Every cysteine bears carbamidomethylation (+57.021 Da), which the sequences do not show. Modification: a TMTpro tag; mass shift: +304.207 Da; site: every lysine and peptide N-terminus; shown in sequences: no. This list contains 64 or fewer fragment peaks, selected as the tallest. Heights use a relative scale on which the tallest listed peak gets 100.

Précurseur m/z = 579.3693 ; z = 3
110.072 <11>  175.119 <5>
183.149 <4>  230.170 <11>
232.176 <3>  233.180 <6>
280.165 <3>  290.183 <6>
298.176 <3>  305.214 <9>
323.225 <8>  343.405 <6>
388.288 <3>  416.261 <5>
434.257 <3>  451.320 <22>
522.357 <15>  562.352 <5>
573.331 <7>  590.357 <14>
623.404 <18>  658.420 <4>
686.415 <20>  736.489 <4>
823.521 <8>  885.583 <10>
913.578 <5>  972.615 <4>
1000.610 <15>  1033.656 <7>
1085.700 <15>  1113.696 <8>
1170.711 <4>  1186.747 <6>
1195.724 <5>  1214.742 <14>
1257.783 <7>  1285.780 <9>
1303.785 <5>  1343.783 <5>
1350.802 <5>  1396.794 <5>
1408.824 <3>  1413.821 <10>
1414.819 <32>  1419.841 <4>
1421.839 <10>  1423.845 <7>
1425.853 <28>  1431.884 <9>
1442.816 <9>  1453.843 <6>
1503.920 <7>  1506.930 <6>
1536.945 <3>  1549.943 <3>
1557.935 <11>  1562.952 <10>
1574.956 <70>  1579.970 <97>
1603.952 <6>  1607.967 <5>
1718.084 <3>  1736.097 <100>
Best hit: ERIPISITAK (confidence 0.99)
Modifications: only the fixed ones | Elemental formula: C66[13C]14H140N16[15N]4O21 | Calculated mass: 1735.0853 Da | Explained intensity: 42% | Bonds covered: 8 of 9 | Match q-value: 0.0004 | Source protein: Titin (TTN, A0A9F5I8Y1) | Protein positions: 9358-9367 | Taxon: Python bivittatus
Peak annotations:
110.072 <11> [unassigned]  175.119 <5> [unassigned]
183.149 <4> [unassigned]  230.170 <11> [unassigned]
232.176 <3> [unassigned]  233.180 <6> [unassigned]
280.165 <3> [int(PIS-H2O)]  290.183 <6> [unassigned]
298.176 <3> [int(PIS)]  305.214 <9> [tag ion]
323.225 <8> [unassigned]  343.405 <6> [unassigned]
388.288 <3> [unassigned]  416.261 <5> [unassigned]
434.257 <3> [b1]  451.320 <22> [y1]
522.357 <15> [y2]  562.352 <5> [unassigned]
573.331 <7> [b2-NH3]  590.357 <14> [b2]
623.404 <18> [y3]  658.420 <4> [unassigned]
686.415 <20> [b3-NH3]  736.489 <4> [y4]
823.521 <8> [y5]  885.583 <10> [a5]
913.578 <5> [b5]  972.615 <4> [a6]
1000.610 <15> [b6]  1033.656 <7> [y7]
1085.700 <15> [a7]  1113.696 <8> [b7]
1170.711 <4> [unassigned]  1186.747 <6> [a8]
1195.724 <5> [unassigned]  1214.742 <14> [b8]
1257.783 <7> [a9]  1285.780 <9> [b9]
1303.785 <5> [unassigned]  1343.783 <5> [unassigned]
1350.802 <5> [unassigned]  1396.794 <5> [unassigned]
1408.824 <3> [unassigned]  1413.821 <10> [unassigned]
1414.819 <32> [unassigned]  1419.841 <4> [unassigned]
1421.839 <10> [unassigned]  1423.845 <7> [unassigned]
1425.853 <28> [unassigned]  1431.884 <9> [unassigned]
1442.816 <9> [unassigned]  1453.843 <6> [unassigned]
1503.920 <7> [unassigned]  1506.930 <6> [unassigned]
1536.945 <3> [unassigned]  1549.943 <3> [unassigned]
1557.935 <11> [unassigned]  1562.952 <10> [unassigned]
1574.956 <70> [unassigned]  1579.970 <97> [unassigned]
1603.952 <6> [unassigned]  1607.967 <5> [unassigned]
1718.084 <3> [unassigned]  1736.097 <100> [parent]

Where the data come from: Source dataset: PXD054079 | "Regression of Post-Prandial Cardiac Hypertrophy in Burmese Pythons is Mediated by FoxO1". Source organism: Python bivittatus. Recorded for this sample: material: heart ventricle tissue; mixed: pooled feeding timepoints (TMT multiplex). Protein digestion was performed with trypsin. The data come from Q Exactive HF-X. These are deconvoluted peaks, so an ion of higher charge, the precursor included, can appear at its 1+ m/z.